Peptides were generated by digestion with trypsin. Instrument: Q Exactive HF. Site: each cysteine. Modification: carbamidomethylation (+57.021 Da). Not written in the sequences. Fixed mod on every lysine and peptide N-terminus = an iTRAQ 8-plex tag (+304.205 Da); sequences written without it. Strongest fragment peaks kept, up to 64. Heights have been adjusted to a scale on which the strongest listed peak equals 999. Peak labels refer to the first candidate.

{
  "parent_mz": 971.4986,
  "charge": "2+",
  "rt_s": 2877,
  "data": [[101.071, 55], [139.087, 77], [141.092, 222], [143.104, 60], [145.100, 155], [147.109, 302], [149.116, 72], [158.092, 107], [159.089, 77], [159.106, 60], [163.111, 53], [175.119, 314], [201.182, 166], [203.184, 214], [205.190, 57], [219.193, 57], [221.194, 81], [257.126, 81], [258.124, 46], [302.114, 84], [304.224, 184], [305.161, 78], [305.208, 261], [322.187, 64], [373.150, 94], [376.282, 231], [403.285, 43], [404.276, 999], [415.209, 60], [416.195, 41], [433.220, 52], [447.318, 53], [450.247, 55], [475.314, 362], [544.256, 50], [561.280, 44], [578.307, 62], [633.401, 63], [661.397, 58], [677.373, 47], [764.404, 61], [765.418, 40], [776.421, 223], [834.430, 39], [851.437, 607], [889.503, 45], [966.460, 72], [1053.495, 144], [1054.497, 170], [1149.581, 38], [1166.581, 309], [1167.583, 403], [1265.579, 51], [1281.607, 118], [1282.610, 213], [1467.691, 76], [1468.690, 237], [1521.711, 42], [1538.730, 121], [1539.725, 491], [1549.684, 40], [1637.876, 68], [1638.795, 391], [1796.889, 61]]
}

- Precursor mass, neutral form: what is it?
  It comes to 1940.983 Da, via (m/z − 1.00728) × 2.

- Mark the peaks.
  175.119 is y1; 322.187 is y2; 450.247 is y3; 578.307 is y4; 677.373 is y5; 764.404 is y6; 851.437 is y7; 966.460 is y8; 1053.495 is y9; 1166.581 is y10; 1281.607 is y11; 1467.691 is y12; 1538.730 is y13; 404.276 is b1; 475.314 is b2; 661.397 is b3; 776.421 is b4; 889.503 is b5; 158.092 is y1-NH3; 305.161 is y2-NH3; 433.220 is y3-NH3; 561.280 is y4-NH3; 1521.711 is y13-NH3; 376.282 is a1; 447.318 is a2; 633.401 is a3; 257.126 is internal QQ; 258.124 is internal AW; 302.114 is internal WD; 373.150 is internal AWD; 101.071 is imm Q; 159.089 is imm W; 1054.497 is y9 isotope; 1167.583 is y10 isotope

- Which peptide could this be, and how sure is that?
  - VAWDISDSSVQQFR (high, 99%)

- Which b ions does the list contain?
  b1, b2, b3, b4 and b5.